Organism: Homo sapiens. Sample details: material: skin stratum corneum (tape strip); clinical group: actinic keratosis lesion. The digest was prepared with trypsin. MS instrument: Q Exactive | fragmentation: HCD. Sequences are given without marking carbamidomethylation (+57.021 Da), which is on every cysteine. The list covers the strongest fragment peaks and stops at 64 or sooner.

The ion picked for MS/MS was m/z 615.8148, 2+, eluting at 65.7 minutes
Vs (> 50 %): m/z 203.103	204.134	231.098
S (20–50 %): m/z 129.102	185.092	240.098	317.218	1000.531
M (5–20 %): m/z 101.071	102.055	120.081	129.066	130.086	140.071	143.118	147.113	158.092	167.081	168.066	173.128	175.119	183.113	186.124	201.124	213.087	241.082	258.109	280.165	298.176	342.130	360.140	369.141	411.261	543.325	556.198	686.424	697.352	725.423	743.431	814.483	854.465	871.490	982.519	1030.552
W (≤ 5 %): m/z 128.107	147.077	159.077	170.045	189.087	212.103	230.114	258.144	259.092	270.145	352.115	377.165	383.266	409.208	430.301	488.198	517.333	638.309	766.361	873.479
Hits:
1. TEEQEPSIIGK | 99%
Modifications: none
Calculated monoisotopic mass: 1229.6139 Da
Precursor mass error: +0.9 ppm
Share of listed intensity explained: 77%
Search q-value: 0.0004
Protein's organism: Homo sapiens
Observed mass: 1229.615 Da
Cleavage: one end was not made by the enzyme
Order not fixed by the main ion series: T1-E2, E5-P6
What each peak is: [(101.07, "imm. Q"), (102.06, "imm. E"), (129.10, "y1-18"), (130.09, "y1-17"), (147.11, "y1"), (167.08, "int PS-18"), (173.13, "int SI-28"), (183.11, "int SI-18"), (185.09, "int PS"), (186.12, "y2-18"), (201.12, "int SI"), (203.10, "a2"), (204.13, "y2"), (213.09, "b2-18"), (230.11, "int EQ-28"), (231.10, "b2"), (240.10, "int EQ-18"), (241.08, "int EE-18"), (258.11, "int EQ"), (259.09, "int EE"), (280.17, "int PSI-18"), (298.18, "int PSI"), (317.22, "y3"), (342.13, "b3-18"), (360.14, "b3"), (411.26, "int PSII"), (430.30, "y4"), (488.20, "b4"), (517.33, "y5"), (725.42, "y7-18"), (743.43, "y7"), (854.47, "y8-17"), (871.49, "y8"), (982.52, "y9-18"), (1000.53, "y9")]